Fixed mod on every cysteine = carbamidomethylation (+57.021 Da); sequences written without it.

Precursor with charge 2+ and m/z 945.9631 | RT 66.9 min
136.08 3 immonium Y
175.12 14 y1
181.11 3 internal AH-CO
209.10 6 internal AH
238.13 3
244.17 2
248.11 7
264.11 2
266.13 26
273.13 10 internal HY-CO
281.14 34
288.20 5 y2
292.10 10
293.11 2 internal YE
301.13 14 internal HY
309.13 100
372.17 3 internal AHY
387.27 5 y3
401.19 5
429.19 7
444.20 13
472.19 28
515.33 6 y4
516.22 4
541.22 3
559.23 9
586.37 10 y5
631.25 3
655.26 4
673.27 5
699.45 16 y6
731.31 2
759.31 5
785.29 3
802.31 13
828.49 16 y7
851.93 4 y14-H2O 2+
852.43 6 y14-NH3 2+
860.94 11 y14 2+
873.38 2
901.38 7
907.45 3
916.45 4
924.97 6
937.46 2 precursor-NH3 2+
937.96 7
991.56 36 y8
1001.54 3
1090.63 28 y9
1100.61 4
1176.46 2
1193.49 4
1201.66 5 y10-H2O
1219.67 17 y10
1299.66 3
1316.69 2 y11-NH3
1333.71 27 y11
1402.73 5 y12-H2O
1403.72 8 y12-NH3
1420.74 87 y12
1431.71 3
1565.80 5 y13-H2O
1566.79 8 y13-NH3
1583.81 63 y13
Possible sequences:
1) (+42.01)-GAHYSNEVYELAQVLR (0.90)
Mods: acetylation on the N-terminus; Elemental formula: C84H127N23O27; Theoretical neutral mass: 1889.9272 Da; Explained intensity: 56%; Backbone bonds with an ion: 14 of 15; Source protein: GTPase IMAP family member 1 (GIMAP1, Q8WWP7); Order not shown by the fragments: G1-A2

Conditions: Sample origin: Homo sapiens. Sample conditions: clinical group: histologically normal; time: adult; material: monocytes; extract: basic reversed-phase peptide fractionation; method: basic reversed-phase fractionation, LTQ Orbitrap Elite; fraction: 15. Proteins were cut into peptides with trypsin. Which fragmentation method? HCD.